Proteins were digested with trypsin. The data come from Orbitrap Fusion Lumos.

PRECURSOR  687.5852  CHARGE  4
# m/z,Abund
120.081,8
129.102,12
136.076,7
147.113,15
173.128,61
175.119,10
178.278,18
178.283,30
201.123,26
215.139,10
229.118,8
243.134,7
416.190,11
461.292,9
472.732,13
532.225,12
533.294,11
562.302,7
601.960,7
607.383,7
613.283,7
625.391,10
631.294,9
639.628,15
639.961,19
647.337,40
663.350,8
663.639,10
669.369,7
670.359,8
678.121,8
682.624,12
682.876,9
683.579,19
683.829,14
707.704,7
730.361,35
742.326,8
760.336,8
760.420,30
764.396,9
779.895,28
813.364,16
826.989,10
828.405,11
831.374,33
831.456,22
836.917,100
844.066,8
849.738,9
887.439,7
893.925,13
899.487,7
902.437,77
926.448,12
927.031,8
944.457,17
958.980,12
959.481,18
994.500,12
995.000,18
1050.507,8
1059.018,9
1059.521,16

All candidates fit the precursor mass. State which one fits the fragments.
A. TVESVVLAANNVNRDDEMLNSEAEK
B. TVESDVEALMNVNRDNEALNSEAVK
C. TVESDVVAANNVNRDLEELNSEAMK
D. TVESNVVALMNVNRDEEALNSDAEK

B

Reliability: 99%
Labelled peaks: 129.102: y(1)-H2O, 147.113: y(1), 173.128: a(2), 201.123: b(2), 229.118: internal VE, 532.225: b(5), 533.294: y(5), 601.960: y(16)^3, 613.283: b(6)-H2O, 631.294: b(6), 647.337: y(6), 730.361: y(13)^2, 742.326: b(7)-H2O, 760.336: b(7), 760.420: y(7), 813.364: b(8)-H2O, 828.405: y(15)-NH3^2, 831.374: b(8), 831.456: y(8), 836.917: y(15)^2, 849.738: y(23)^3, 893.925: y(16)-NH3^2, 902.437: y(16)^2, 926.448: b(9)-H2O, 944.457: b(9), 958.980: y(17)^2, 959.481: y(17)^2 isotope, 994.500: y(18)^2, 995.000: y(18)^2 isotope, 1050.507: y(19)-NH3^2, 1059.018: y(19)^2, 1059.521: y(19)^2 isotope